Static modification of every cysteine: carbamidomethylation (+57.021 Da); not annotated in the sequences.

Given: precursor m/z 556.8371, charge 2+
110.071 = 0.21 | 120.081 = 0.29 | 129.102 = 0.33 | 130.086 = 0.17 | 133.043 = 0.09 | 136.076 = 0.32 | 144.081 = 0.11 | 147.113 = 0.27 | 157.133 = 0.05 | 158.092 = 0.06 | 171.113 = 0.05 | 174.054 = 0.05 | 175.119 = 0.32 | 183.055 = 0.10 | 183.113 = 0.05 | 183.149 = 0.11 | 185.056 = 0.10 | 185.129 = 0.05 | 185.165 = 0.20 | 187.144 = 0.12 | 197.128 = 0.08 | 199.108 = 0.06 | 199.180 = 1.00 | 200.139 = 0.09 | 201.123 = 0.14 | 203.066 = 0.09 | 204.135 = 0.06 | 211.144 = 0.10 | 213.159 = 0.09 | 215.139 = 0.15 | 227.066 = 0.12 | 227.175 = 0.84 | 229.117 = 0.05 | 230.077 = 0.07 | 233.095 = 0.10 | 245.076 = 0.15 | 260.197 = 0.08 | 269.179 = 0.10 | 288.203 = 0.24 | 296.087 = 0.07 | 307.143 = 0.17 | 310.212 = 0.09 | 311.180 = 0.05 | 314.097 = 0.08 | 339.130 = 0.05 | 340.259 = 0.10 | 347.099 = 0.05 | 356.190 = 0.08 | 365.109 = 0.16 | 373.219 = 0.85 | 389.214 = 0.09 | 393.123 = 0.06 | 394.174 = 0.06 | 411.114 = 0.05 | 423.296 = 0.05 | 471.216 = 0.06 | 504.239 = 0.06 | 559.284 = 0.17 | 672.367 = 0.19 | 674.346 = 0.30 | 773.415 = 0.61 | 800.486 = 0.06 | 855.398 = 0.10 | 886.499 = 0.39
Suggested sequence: LLLVGLDNAGK
Estimated confidence: high, 98%
PTMs: none
Chemical formula: C50H89N13O15
Error: -0.4 ppm
Matched intensity: 40%
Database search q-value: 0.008
Observed mass: 1111.660 Da
Order not fixed by the main ion series: G5-L6, N8-A9
Assignments:
110.071 = 0.21 (n/a) | 120.081 = 0.29 (n/a) | 129.102 = 0.33 (y1-H2O) | 130.086 = 0.17 (y1-NH3) | 133.043 = 0.09 (n/a) | 136.076 = 0.32 (n/a) | 144.081 = 0.11 (n/a) | 147.113 = 0.27 (y1) | 157.133 = 0.05 (n/a) | 158.092 = 0.06 (n/a) | 171.113 = 0.05 (n/a) | 174.054 = 0.05 (n/a) | 175.119 = 0.32 (n/a) | 183.055 = 0.10 (n/a) | 183.113 = 0.05 (n/a) | 183.149 = 0.11 (n/a) | 185.056 = 0.10 (n/a) | 185.129 = 0.05 (n/a) | 185.165 = 0.20 (n/a) | 187.144 = 0.12 (n/a) | 197.128 = 0.08 (n/a) | 199.108 = 0.06 (n/a) | 199.180 = 1.00 (a2) | 200.139 = 0.09 (n/a) | 201.123 = 0.14 (n/a) | 203.066 = 0.09 (n/a) | 204.135 = 0.06 (y2) | 211.144 = 0.10 (n/a) | 213.159 = 0.09 (n/a) | 215.139 = 0.15 (n/a) | 227.066 = 0.12 (n/a) | 227.175 = 0.84 (b2) | 229.117 = 0.05 (n/a) | 230.077 = 0.07 (n/a) | 233.095 = 0.10 (n/a) | 245.076 = 0.15 (n/a) | 260.197 = 0.08 (n/a) | 269.179 = 0.10 (n/a) | 288.203 = 0.24 (n/a) | 296.087 = 0.07 (n/a) | 307.143 = 0.17 (n/a) | 310.212 = 0.09 (n/a) | 311.180 = 0.05 (n/a) | 314.097 = 0.08 (n/a) | 339.130 = 0.05 (n/a) | 340.259 = 0.10 (b3) | 347.099 = 0.05 (n/a) | 356.190 = 0.08 (n/a) | 365.109 = 0.16 (n/a) | 373.219 = 0.85 (n/a) | 389.214 = 0.09 (y4) | 393.123 = 0.06 (n/a) | 394.174 = 0.06 (n/a) | 411.114 = 0.05 (n/a) | 423.296 = 0.05 (n/a) | 471.216 = 0.06 (n/a) | 504.239 = 0.06 (y5) | 559.284 = 0.17 (n/a) | 672.367 = 0.19 (n/a) | 674.346 = 0.30 (y7) | 773.415 = 0.61 (y8) | 800.486 = 0.06 (n/a) | 855.398 = 0.10 (n/a) | 886.499 = 0.39 (y9)

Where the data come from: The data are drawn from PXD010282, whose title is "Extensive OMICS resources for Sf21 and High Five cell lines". Species listed for the study: Spodoptera frugiperda and Trichoplusia ni. Experimental condition: strain: Sf21; material: cells; extract: tryptic peptides, high pH reversed-phase prefractionated; method: MaxQuant Andromeda peak list, HCD FTMS. The digestion used trypsin. Charge deconvolution was applied to those fragments whose charge was readable.